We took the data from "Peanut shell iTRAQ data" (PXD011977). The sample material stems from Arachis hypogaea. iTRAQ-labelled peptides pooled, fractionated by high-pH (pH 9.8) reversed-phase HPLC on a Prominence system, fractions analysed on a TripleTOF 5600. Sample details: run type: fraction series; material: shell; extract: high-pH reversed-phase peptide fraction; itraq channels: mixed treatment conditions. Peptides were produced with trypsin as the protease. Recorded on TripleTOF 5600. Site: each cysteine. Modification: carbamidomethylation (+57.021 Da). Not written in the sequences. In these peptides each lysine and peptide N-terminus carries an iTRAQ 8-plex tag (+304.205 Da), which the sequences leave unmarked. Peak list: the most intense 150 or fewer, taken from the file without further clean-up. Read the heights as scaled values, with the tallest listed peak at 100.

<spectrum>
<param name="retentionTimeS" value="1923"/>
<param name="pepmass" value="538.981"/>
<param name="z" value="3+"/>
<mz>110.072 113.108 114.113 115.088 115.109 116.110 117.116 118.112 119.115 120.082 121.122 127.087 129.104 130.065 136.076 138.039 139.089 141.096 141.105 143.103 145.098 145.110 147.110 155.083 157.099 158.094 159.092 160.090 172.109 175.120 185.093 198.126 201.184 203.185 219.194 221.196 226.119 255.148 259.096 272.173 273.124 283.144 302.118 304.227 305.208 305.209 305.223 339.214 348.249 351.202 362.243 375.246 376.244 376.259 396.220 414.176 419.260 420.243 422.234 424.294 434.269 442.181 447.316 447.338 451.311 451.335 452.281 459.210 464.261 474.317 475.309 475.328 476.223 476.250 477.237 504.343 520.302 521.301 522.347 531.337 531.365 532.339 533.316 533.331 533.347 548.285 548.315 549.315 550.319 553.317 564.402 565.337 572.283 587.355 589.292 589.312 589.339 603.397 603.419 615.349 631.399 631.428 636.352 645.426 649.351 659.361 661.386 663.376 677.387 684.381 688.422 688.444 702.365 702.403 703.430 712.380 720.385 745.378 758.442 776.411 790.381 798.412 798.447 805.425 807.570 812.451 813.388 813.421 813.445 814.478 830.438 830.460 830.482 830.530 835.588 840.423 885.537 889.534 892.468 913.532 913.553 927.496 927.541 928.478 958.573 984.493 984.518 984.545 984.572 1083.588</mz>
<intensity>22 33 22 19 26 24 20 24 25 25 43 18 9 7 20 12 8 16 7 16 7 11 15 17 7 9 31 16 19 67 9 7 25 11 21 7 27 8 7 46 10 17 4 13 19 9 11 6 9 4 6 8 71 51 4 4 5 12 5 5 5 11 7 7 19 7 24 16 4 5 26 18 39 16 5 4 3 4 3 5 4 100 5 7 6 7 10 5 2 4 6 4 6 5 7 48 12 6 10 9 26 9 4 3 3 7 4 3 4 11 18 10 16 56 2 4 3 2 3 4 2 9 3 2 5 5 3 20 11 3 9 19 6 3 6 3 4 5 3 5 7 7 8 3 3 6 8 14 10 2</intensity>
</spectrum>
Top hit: AVGVGPQLIWDR
Reliability: 99%
Calculated mass: 1613.9196 Da | Bonds covered: 10 of 11 | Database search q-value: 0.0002 | Observed mass: 1613.921 Da | Residues the ladder does not order: W10-D11
Fragment annotation: reporter ion at 113.11; reporter ion at 114.11; reporter ion at 115.11; reporter ion at 116.11; reporter ion at 117.12; reporter ion at 118.11; reporter ion at 119.12; reporter ion at 121.12; y_1-NH3 at 158.09; Imm-W at 159.09; y_1 at 175.12; y_2-NH3 at 273.12; whole tag at 305.21; a_1 at 348.25; b_1 at 376.24; internal GPQL at 396.22; a_2 at 447.32; internal PQLI at 452.28; y_7^2 at 464.26; b_2 at 475.31; y_3 at 476.22; a_3 at 504.34; b_3 at 532.34; y_4-NH3 at 572.28; y_4 at 589.31; b_4 at 631.40; y_5-H2O at 684.38; b_5 at 688.42; y_5 at 702.40; y_6-NH3 at 813.42; y_6 at 830.46; a_7 at 885.54; b_7 at 913.53; y_7 at 927.50; y_8 at 984.52; y_9 at 1083.59